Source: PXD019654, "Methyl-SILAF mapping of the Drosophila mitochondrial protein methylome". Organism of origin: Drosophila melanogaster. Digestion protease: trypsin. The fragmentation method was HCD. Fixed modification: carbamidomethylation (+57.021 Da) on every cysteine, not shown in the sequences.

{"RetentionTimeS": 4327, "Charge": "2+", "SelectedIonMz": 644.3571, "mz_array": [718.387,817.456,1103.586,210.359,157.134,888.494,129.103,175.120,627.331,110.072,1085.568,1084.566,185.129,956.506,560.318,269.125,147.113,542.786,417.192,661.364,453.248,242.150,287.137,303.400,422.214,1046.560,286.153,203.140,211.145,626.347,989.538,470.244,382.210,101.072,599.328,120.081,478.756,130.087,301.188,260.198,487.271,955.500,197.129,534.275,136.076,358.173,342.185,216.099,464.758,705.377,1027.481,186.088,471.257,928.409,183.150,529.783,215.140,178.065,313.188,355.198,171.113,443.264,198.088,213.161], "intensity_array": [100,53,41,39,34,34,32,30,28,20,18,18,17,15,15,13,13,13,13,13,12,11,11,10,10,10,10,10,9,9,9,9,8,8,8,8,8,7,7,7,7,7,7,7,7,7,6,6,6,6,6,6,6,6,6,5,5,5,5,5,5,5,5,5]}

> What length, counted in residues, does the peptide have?
Number of residues: 14.

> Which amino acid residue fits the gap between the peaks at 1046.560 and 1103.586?
A difference of 57.026 is observed; it matches glycine (G), residue mass 57.021.

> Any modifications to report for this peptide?
None.

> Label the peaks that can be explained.
157.13 [a2] | 171.11 [int(LG)] | 175.12 [y1] | 185.13 [b2] | 198.09 [int(NT-H2O)] | 216.10 [int(NT)] | 242.15 [b3] | 287.14 [int(GGTA)] | 382.21 [b5-H2O] | 443.26 [a6] | 453.25 [b6-H2O] | 471.26 [b6] | 560.32 [y5] | 661.36 [y6] | 718.39 [y7] | 817.46 [y8] | 888.49 [y9] | 989.54 [y10] | 1046.56 [y11] | 1085.57 [y12-H2O] | 1103.59 [y12]

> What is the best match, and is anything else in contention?
  ALGGTAVGTGLNTR (prob. 0.99)